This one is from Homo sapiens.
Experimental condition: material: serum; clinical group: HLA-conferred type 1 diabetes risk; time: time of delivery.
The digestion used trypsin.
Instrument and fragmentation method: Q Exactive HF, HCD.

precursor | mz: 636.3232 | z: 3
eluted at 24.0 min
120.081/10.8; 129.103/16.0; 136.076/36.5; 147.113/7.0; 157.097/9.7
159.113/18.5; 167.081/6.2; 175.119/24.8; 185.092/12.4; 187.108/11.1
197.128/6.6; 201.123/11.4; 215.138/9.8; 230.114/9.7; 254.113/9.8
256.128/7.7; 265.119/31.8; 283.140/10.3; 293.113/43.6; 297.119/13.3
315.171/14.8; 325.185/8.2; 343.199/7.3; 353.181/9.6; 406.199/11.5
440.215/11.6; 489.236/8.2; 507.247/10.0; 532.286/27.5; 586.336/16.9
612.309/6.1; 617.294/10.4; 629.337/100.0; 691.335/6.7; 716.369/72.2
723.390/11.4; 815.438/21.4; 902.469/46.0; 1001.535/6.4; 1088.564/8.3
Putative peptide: YELTQPSSVSVSPGQTAR (confident)
Theoretical neutral mass: 1905.9432 Da
Mass error: +2.4 ppm
Intensity explained: 82%
Cleavages seen: 11 of 17
Taxon: Homo sapiens
Residues whose order the peaks leave open: Y1-E2, Q5-S7, G14-A17
Labelled peaks:
m/z 136.076: imm(Y)
m/z 157.097: internal PS-CO
m/z 159.113: internal SV-CO
m/z 167.081: internal PS-H2O
m/z 175.119: y1
m/z 185.092: internal PS
m/z 187.108: internal SV
m/z 197.128: internal LT-H2O
m/z 215.138: internal LT
m/z 230.114: internal TQ
m/z 265.119: a2
m/z 283.140: internal PGQ
m/z 293.113: b2
m/z 315.171: y6^2+
m/z 325.185: internal LTQ-H2O
m/z 343.199: internal LTQ
m/z 406.199: b3
m/z 489.236: b4-H2O
m/z 507.247: b4
m/z 532.286: y5
m/z 612.309: y6-NH3
m/z 617.294: b5-H2O
m/z 629.337: y6
m/z 716.369: y7
m/z 815.438: y8
m/z 902.469: y9
m/z 1001.535: y10
m/z 1088.564: y11